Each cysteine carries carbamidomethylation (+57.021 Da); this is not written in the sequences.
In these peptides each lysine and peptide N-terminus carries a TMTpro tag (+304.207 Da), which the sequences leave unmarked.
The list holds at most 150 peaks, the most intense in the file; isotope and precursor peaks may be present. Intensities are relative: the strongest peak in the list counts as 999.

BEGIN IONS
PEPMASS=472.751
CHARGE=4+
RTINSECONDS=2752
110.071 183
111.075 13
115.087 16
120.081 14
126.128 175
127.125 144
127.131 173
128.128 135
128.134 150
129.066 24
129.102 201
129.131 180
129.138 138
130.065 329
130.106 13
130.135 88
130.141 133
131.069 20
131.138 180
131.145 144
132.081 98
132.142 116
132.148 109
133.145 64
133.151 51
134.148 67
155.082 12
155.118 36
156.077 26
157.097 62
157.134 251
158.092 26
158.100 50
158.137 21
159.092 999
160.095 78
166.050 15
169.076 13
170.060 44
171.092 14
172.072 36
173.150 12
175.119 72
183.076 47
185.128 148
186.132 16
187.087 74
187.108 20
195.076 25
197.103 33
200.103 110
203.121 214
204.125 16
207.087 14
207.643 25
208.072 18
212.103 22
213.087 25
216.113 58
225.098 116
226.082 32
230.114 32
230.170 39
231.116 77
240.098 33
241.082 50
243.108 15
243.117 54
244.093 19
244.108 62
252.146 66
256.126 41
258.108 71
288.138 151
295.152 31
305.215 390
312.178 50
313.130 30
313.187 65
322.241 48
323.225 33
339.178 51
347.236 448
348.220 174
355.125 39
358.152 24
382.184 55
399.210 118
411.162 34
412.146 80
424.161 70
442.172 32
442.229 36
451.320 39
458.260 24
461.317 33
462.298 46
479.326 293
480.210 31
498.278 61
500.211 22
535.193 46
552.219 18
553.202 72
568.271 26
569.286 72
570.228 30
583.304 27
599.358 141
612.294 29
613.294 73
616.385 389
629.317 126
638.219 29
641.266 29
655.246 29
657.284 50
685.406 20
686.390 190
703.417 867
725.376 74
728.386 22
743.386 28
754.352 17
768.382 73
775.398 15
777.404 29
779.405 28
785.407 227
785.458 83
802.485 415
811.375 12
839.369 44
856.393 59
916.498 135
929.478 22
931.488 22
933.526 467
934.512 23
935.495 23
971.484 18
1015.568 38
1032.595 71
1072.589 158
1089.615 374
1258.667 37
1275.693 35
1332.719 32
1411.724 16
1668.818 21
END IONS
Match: LAQENGWGVMVSHR (90%)
Modified residues: only the fixed ones
Formula: C76[13C]7H131N23[15N]2O23S
Theoretical neutral mass: 1886.9746 Da
Matched intensity: 34%
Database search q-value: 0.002
From protein: Gamma-enolase (Eno2, P07323)
Location: 359-372
Neutral mass: 1886.975 Da
Order not fixed by the main ion series: L1-G6
Peak assignments:
175.12	y1 +R
312.18	y2 +H
399.21	y3 +S
498.28	y4 +V
629.32	y5 +M
728.39	y6 +V
785.41	y7 +G
971.48	y8 +W
158.09	y1-NH3
295.15	y2-NH3
382.18	y3-NH3
612.29	y5-NH3
768.38	y7-NH3
110.07	immonium H
159.09	immonium W
305.22	intact tag
126.13	tag reporter
127.13	tag reporter
127.13	tag reporter
128.13	tag reporter
128.13	tag reporter
129.13	tag reporter
129.14	tag reporter
130.14	tag reporter
130.14	tag reporter
131.14	tag reporter
131.15	tag reporter
132.14	tag reporter
132.15	tag reporter
133.15	tag reporter
133.15	tag reporter
134.15	tag reporter
111.08	immonium H isotope
160.10	immonium W isotope

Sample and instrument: The biological source of the sample is Rattus norvegicus. The protein sample was treated with trypsin for digestion. The experiment used Q Exactive HF as its mass spectrometer.